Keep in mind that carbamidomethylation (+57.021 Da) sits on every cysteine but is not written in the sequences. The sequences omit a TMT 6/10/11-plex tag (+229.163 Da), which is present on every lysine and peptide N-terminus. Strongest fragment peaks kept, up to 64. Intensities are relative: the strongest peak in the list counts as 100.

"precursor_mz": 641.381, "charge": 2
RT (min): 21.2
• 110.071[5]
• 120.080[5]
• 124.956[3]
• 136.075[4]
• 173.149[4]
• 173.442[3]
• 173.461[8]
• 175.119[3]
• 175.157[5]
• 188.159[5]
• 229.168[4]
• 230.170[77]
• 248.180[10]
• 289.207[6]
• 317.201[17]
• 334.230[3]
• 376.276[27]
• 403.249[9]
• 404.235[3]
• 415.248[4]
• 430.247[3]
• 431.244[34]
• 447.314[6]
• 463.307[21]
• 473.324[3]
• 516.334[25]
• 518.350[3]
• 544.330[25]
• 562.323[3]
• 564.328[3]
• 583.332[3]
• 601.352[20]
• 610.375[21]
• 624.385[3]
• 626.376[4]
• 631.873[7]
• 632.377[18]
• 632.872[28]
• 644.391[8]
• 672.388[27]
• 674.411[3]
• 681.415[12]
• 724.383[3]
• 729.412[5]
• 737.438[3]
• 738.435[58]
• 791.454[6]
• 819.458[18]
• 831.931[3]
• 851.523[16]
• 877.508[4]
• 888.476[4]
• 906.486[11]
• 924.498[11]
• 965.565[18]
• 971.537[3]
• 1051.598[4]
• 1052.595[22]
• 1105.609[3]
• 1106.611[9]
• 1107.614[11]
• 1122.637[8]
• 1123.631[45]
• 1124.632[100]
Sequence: SNIGAFSK (confidence 0.50) / SNLGAFSK (confidence 0.50)
Mass alone cannot separate the I and L versions.
Observed mass: 1280.747 Da
Fragment assignments (best match):
• 110.071[5] "n/a"
• 120.080[5] "immonium F"
• 124.956[3] "n/a"
• 136.075[4] "n/a"
• 173.149[4] "n/a"
• 173.442[3] "n/a"
• 173.461[8] "n/a"
• 175.119[3] "n/a"
• 175.157[5] "n/a"
• 188.159[5] "n/a"
• 229.168[4] "n/a"
• 230.170[77] "tag ion"
• 248.180[10] "n/a"
• 289.207[6] "a_1"
• 317.201[17] "b_1"
• 334.230[3] "n/a"
• 376.276[27] "y_1"
• 403.249[9] "a_2"
• 404.235[3] "n/a"
• 415.248[4] "n/a"
• 430.247[3] "n/a"
• 431.244[34] "b_2"
• 447.314[6] "n/a"
• 463.307[21] "y_2"
• 473.324[3] "n/a"
• 516.334[25] "a_3"
• 518.350[3] "n/a"
• 544.330[25] "b_3"
• 562.323[3] "n/a"
• 564.328[3] "n/a"
• 583.332[3] "n/a"
• 601.352[20] "b_4"
• 610.375[21] "y_3"
• 624.385[3] "n/a"
• 626.376[4] "n/a"
• 631.873[7] "n/a"
• 632.377[18] "parent-H2O++"
• 632.872[28] "parent-NH3++"
• 644.391[8] "a_5"
• 672.388[27] "b_5"
• 674.411[3] "n/a"
• 681.415[12] "y_4"
• 724.383[3] "n/a"
• 729.412[5] "n/a"
• 737.438[3] "n/a"
• 738.435[58] "y_5"
• 791.454[6] "n/a"
• 819.458[18] "b_6"
• 831.931[3] "n/a"
• 851.523[16] "y_6"
• 877.508[4] "n/a"
• 888.476[4] "b_7-H2O"
• 906.486[11] "b_7"
• 924.498[11] "n/a"
• 965.565[18] "y_7"
• 971.537[3] "n/a"
• 1051.598[4] "n/a"
• 1052.595[22] "n/a"
• 1105.609[3] "n/a"
• 1106.611[9] "n/a"
• 1107.614[11] "n/a"
• 1122.637[8] "n/a"
• 1123.631[45] "n/a"
• 1124.632[100] "n/a"

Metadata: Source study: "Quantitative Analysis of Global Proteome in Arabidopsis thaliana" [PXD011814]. Sample: Arabidopsis thaliana. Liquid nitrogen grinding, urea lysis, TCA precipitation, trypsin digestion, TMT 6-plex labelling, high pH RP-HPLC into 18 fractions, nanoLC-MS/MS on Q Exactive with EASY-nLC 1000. Experimental condition: material: seedling. The sample was digested using trypsin. The peptide ions were fragmented by HCD; the mass spectrometer was Q Exactive.